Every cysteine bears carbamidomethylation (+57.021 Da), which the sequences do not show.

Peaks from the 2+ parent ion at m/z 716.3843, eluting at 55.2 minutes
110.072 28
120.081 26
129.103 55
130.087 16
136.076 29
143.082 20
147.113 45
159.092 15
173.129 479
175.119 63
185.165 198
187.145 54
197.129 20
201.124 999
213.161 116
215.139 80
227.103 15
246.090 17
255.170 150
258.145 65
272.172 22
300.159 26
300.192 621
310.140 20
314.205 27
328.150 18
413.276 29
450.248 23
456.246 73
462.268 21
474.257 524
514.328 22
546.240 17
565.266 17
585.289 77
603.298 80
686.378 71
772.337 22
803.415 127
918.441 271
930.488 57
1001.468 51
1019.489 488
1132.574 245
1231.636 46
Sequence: SLVITDSIEPTEK
Confidence in the match: firm
PTMs: none
Bond coverage: 8 of 12
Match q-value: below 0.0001
From protein: Ribose-phosphate pyrophosphokinase (prs, A1B8P5)
Protein positions: 278-290
Protein's organism: Paracoccus denitrificans
Annotation: 129.103: y(1)-H2O, 130.087: y(1)-NH3, 147.113: y(1), 173.129: a(2), 185.165: internal LV-CO, 187.145: internal IT-CO, 197.129: internal IT-H2O, 201.124: b(2), 213.161: internal LV, 215.139: internal IT, 227.103: internal EP, 258.145: y(2)-H2O, 300.192: b(3), 310.140: internal EPT-H2O, 314.205: internal VIT, 328.150: internal EPT, 413.276: b(4), 456.246: y(4)-H2O, 474.257: y(4), 514.328: b(5), 585.289: y(5)-H2O, 603.298: y(5), 803.415: y(7), 918.441: y(8), 1019.489: y(9), 1132.574: y(10), 1231.636: y(11)

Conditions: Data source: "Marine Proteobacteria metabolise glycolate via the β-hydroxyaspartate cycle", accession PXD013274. Species sampled: Paracoccus denitrificans PD1222. Conditions of this sample: strain: PD1222; material: cells; time: mid-exponential phase; extract: SDS lysate, tryptic peptides (SP3). Protein cleavage by trypsin. Data were collected on Q Exactive.